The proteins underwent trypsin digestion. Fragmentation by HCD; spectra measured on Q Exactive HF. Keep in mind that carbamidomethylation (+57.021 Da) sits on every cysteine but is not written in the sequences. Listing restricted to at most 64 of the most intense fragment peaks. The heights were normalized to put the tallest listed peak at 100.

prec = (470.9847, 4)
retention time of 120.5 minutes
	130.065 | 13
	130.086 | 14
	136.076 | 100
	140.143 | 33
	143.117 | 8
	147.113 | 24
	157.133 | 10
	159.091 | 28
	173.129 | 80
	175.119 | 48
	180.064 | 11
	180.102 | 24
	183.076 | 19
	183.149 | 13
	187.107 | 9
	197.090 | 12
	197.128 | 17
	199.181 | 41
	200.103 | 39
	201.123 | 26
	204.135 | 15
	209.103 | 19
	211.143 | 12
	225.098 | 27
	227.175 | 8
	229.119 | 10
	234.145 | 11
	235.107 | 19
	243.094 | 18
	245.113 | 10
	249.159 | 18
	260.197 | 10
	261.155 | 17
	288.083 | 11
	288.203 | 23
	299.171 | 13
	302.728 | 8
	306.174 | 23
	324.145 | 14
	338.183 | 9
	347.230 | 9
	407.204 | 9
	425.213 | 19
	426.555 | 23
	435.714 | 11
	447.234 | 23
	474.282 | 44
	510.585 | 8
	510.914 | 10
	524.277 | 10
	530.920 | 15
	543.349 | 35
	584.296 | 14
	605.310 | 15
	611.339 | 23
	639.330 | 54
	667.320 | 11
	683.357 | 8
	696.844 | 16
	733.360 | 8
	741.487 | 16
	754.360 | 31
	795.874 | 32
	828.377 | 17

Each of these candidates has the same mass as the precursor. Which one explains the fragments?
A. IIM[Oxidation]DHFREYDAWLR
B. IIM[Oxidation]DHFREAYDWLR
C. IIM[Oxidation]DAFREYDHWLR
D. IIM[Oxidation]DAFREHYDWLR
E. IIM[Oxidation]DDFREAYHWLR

E, peptide IIM[Oxidation]DDFREAYHWLR. Matched b and y ion counts: 6 for A, 6 for B, 8 for C, 6 for D and 10 for E.

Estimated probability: 99%
Matched peaks: 175.119 is y1, 288.203 is y2, 474.282 is y3, 611.339 is y4, 306.174 is y4^2+, 639.330 is y9^2+, 426.555 is y9^3+, 696.844 is y10^2+, 754.360 is y11^2+, 227.175 is b2, 199.181 is a2, 136.076 is Imm-Y, 159.091 is Imm-W